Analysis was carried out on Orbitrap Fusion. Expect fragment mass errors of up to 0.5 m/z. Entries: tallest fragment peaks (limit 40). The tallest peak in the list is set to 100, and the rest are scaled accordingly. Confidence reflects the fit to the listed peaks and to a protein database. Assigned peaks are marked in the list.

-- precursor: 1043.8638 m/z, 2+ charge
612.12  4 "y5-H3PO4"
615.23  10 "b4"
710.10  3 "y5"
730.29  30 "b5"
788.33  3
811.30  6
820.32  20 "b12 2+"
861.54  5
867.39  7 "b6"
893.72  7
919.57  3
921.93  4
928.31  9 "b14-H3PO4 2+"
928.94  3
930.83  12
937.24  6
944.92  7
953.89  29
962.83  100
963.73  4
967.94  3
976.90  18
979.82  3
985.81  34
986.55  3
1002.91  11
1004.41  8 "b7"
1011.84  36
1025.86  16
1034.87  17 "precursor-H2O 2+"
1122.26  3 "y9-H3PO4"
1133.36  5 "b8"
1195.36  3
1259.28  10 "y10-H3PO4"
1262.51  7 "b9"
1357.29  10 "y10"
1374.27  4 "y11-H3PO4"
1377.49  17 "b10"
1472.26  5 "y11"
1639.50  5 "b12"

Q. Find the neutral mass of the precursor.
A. Neutral mass = 2 × (m/z − 1.00728) = 2085.713 Da.

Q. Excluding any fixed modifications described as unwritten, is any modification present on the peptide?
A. Yes, it bears a TMT 6/10/11-plex tag on the N-terminus, oxidation on M11, oxidation on M13 and phosphorylation on S14.

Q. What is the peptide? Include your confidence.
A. (tmt)-VNGDDHHEEDM(ox)DM(ox)S(ph)D (0.99)

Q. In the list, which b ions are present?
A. b4, b5, b6, b7, b8, b9, b10 and b12.

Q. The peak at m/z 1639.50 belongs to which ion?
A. m/z 1639.50 is identified as b12, representing the first 12 residues (VNGDDHHEEDMD), charge 1+.

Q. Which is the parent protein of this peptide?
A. Serine/arginine-rich splicing factor 11 (SRSF11, Q05519), residues 470 to 484.